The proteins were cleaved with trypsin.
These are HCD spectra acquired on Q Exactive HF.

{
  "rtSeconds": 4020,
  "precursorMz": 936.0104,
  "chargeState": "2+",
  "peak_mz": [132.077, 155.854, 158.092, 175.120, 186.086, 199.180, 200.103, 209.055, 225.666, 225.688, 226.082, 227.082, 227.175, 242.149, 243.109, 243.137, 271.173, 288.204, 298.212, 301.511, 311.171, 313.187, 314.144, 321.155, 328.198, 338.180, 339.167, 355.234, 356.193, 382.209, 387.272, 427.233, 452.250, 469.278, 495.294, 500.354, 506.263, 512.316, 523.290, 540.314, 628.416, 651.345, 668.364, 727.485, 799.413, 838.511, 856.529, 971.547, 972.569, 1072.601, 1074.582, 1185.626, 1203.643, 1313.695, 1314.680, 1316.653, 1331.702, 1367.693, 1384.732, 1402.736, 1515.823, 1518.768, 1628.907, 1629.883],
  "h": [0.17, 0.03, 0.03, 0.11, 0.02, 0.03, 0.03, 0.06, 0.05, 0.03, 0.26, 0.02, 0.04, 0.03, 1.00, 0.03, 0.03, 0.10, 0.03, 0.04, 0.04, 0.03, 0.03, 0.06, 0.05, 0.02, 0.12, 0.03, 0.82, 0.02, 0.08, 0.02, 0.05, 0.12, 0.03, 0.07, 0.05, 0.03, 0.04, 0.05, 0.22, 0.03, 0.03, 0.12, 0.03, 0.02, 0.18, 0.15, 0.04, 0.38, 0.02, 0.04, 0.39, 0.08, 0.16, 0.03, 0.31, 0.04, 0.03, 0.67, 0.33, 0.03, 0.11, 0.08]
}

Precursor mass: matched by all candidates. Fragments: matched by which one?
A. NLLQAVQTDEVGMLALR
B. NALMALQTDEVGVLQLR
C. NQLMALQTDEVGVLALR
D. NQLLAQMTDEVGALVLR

Result: D, NQLLAQMTDEVGALVLR. Tally of matched b and y ions: 6 for A, 4 for B, 12 for C and 19 for D.

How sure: 0.99
Ion assignments: {"y1-17": 158.092, "y1": 175.120, "int. LL-28": 199.180, "int. AQ": 200.103, "b2-17": 226.082, "int. LL": 227.175, "int. QL": 242.149, "b2": 243.109, "y2": 288.204, "int. LLA": 298.212, "int. LAQ": 313.187, "a3": 328.198, "b3-18": 338.180, "b3-17": 339.167, "int. QLL": 355.234, "b3": 356.193, "y3": 387.272, "b4-17": 452.250, "b4": 469.278, "y4": 500.354, "a5": 512.316, "b5-17": 523.290, "b5": 540.314, "y6": 628.416, "b6-17": 651.345, "y7": 727.485, "b7": 799.413, "y8-18": 838.511, "y8": 856.529, "y9": 971.547, "y10": 1072.601, "y11-18": 1185.626, "y11": 1203.643, "y12-18": 1313.695, "y12-17": 1314.680, "y12": 1331.702, "y13-18": 1384.732, "y13": 1402.736, "y14": 1515.823, "y15": 1628.907}